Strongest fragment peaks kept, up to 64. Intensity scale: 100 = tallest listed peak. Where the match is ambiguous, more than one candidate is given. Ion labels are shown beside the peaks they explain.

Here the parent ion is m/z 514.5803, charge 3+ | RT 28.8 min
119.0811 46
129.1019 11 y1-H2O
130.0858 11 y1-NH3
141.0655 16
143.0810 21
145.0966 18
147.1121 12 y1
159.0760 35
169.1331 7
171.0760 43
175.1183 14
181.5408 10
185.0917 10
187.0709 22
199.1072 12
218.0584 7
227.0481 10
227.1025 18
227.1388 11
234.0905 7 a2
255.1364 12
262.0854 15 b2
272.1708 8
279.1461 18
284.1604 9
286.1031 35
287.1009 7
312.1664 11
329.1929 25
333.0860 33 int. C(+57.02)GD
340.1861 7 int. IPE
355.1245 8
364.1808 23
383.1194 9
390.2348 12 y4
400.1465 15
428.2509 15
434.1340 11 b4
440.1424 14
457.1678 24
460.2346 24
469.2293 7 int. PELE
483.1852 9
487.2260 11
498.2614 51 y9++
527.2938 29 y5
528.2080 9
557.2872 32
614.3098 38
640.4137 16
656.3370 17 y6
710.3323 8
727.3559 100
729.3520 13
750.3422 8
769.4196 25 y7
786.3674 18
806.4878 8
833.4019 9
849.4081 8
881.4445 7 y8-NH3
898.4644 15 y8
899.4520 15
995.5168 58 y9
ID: TC(+57.02)GDIPELEHGSVK
Match probability: 99%
Close rivals: none found
Modified residues: carbamidomethylation on C2 | Formula: C64H104N18O24S | Calculated monoisotopic mass: 1540.7192 Da | Matched intensity: 28% | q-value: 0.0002 | Source protein: Complement factor H-related protein C (Cfhr4, Q0KHD3) | Residues: 393-406

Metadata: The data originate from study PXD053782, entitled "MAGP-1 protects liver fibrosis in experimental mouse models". The sample was taken from Mus musculus. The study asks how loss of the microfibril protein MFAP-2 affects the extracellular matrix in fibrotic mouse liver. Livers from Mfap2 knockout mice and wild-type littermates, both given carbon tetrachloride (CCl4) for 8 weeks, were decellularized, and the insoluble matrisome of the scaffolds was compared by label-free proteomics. Recorded for this sample: material: liver extracellular matrix scaffold; genotype: wild type (Mfap2+/+ littermate); treatment: carbon tetrachloride (CCl4) injection; time: 8 weeks of CCl4; extract: decellularized insoluble matrix, in-solution digest. The sample was digested using trypsin. Spectra were recorded on LTQ Orbitrap Elite using HCD fragmentation.